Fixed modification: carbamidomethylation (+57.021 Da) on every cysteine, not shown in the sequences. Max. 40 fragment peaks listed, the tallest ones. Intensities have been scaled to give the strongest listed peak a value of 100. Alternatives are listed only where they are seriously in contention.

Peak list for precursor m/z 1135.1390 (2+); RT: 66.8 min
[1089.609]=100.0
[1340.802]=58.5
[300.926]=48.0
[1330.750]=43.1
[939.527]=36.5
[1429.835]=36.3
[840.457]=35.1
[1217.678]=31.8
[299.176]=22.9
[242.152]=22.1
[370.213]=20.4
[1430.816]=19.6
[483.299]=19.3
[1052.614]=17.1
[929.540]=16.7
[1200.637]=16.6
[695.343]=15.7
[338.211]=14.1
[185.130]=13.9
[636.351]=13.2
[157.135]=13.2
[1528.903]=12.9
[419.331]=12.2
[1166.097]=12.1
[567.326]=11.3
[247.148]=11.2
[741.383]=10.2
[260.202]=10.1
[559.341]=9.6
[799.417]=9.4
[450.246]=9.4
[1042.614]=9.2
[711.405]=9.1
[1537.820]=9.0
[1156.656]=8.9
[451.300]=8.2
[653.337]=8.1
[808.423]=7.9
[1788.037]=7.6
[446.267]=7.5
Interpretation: AGLQIEEVVLQPLAISSAAMTK
Reliability: 0.99
Calculated monoisotopic mass: 2268.2399 Da
Precursor error: +10.4 ppm
Intensity explained: 61%
Bonds covered: 11 of 21
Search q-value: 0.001
Protein: Cell division protein FtsA (ftsA, A0AAW9K7F0)
Protein positions: 176-197
Neutral mass: 2268.263 Da
Peak labels:
450.25  y4
695.34  y7
808.42  y8
1089.61  y11
1217.68  y12
1330.75  y13
1429.84  y14
1528.90  y15
242.15  b3
370.21  b4
483.30  b5
741.38  b7
840.46  b8
939.53  b9
1052.61  b10
1200.64  y12-NH3
157.14  int. LA-CO
185.13  int. LA
299.18  int. GLQ

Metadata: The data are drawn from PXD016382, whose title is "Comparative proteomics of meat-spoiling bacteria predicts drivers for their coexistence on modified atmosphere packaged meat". Digestion was done with trypsin. Setup: Q Exactive HF-X, HCD.